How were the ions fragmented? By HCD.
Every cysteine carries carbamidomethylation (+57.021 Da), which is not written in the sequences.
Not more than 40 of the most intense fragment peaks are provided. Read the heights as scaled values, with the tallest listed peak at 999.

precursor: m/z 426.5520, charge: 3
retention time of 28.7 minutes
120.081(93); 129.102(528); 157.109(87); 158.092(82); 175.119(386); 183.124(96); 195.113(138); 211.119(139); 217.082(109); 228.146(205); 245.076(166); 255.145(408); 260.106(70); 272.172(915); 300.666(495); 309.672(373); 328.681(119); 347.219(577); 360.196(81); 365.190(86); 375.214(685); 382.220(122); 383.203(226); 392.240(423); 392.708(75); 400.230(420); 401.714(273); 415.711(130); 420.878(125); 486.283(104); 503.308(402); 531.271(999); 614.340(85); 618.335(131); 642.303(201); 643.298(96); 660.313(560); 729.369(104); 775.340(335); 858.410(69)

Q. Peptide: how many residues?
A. Its length is 10 residues.

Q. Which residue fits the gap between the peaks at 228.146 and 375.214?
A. The spacing of 147.068 matches phenylalanine (F), whose residue mass is 147.068.

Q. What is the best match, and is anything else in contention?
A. RAFKDEMQPR
Match confidence: 99%
Alternatives: none in contention

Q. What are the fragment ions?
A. 120.081 [imm F] | 157.109 [y1-H2O] | 158.092 [y1-NH3] | 175.119 [y1] | 211.119 [b2-NH3] | 217.082 [int. DE-CO] | 228.146 [b2] | 245.076 [int. DE] | 255.145 [y2-NH3] | 260.106 [int. MQ] | 272.172 [y2] | 300.666 [b5-H2O++] | 309.672 [b5++] | 347.219 [a3] | 365.190 [b6-H2O++] | 375.214 [b3] | 382.220 [y3-H2O] | 383.203 [y3-NH3] | 400.230 [y3] | 420.878 [precursor-NH3+++] | 486.283 [b4-NH3] | 503.308 [b4] | 531.271 [y4] | 618.335 [b5] | 642.303 [y5-H2O] | 660.313 [y5] | 729.369 [b6-H2O] | 775.340 [y6]

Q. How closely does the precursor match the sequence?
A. With a calculated m/z of 426.5522, the error comes to -0.4 ppm.

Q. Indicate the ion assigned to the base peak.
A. Peak m/z 531.271 -> y4: the last 4 residues (MQPR), charge 1+.